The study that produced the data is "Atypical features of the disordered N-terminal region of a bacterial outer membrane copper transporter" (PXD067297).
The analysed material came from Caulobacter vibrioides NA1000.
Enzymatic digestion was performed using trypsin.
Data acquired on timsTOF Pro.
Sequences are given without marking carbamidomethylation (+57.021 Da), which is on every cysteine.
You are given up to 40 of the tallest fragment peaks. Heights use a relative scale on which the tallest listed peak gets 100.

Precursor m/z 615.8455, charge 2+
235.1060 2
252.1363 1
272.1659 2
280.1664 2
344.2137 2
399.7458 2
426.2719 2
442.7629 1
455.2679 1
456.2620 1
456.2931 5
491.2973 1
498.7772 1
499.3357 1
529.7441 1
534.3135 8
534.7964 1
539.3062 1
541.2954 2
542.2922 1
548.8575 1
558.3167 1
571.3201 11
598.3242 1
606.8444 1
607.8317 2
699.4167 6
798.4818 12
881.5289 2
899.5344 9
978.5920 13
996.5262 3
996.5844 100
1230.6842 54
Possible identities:
#1 YAPTVKDLAPR, high
Modified residues: none | Formula: C56H91N15O16 | Calculated mass: 1229.6768 Da | Precursor error: -0.3 ppm | Explained intensity: 85% | Backbone bonds with an ion: 7 of 10 | From protein: Succinate dehydrogenase flavoprotein subunit (CCNA_03642, A0A0H3CCQ9) | Protein positions: 278-288 | Species: Caulobacter vibrioides | Order not fixed by the main ion series: L8-R11
Explained peaks: 996.5844 y9, 1230.6842 precursor, 798.4818 y7, 571.3201 y5, 899.5344 y8, 534.3135 y10^2, 699.4167 y6, 456.2931 y4, 399.7458 y7^2, 235.1060 b2, 881.5289 y8-H2O, 541.2954 internal-PTVKD, 426.2719 internal-PTVK, 606.8444 precursor-H2O^2